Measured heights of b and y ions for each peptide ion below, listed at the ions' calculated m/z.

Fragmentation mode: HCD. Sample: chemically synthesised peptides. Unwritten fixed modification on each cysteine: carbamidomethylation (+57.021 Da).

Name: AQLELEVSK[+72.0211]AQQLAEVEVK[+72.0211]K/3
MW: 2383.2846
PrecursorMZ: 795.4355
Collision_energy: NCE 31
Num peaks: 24
147.113 999 y1+
200.103 613 b2+
313.187 368 b3+
347.229 631 y2+
442.230 209 b4+
555.314 276 b5+
571.309 81 b10++
575.340 462 y4+
622.348 185 y10++
674.408 219 y5+
684.356 276 b6+
757.925 530 y12++
783.425 400 b7+
803.451 161 y6+
874.488 635 y7+
987.572 463 y8+
1070.573 65 b9+
1115.631 237 y9+
1243.689 30 y10+
1269.668 89 b11+
1314.726 78 y11+
1397.727 145 b12+
1510.811 94 b13+
1700.943 54 y14+

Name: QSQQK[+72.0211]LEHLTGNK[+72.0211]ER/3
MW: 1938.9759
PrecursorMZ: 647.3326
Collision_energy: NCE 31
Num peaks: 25
175.119 411 y1+
216.098 84 b2+
304.162 67 y2+
336.669 9 b5++
344.156 82 b3+
388.698 28 y6++
393.211 13 b6++
504.278 72 y3+
513.770 220 y8++
526.262 12 b8++
578.291 51 y9++
618.321 51 y4+
634.833 30 y10++
675.342 322 y5+
734.891 117 y11++
776.390 999 y6+
798.921 17 y12++
862.950 12 y13++
889.474 257 y7+
906.466 30 y14++
914.458 26 b7+
1026.533 66 y8+
1051.517 14 b8+
1155.575 51 y9+
1268.659 9 y10+

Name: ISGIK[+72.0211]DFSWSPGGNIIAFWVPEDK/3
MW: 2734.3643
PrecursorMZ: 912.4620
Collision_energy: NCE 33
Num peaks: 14
147.113 326 y1+
201.123 303 b2+
258.145 230 b3+
262.140 237 y2+
371.229 91 b4+
488.235 999 y4+
587.304 163 y5+
686.372 82 b6+
816.407 63 b15++
920.451 117 y7+
920.472 117 b8+
991.488 139 y8+
1104.572 79 y9+
1106.552 84 b9+

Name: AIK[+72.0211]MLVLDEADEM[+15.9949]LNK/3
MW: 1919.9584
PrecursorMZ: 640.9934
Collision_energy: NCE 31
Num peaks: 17
147.113 999 y1+
185.128 34 b2+
261.156 142 y2+
374.240 52 y3+
385.245 462 b3+
516.285 162 b4+
597.271 28 y10++
629.369 271 b5+
650.318 65 y5+
728.438 350 b6+
765.345 354 y6+
836.382 142 y7+
841.522 14 b7+
956.549 21 b8+
965.424 36 y8+
1080.451 163 y9+
1405.688 20 y12+

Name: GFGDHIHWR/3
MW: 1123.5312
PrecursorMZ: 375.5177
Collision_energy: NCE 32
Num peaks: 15
175.119 434 y1+
205.097 120 b2+
249.632 45 y3++
262.119 25 b3+
306.174 46 y4++
314.148 15 b6++
361.198 274 y2+
374.704 604 y5++
432.217 199 y6++
460.728 999 y7++
498.257 692 y3+
534.262 37 y8++
611.341 381 y4+
627.289 7 b6+
748.400 33 y5+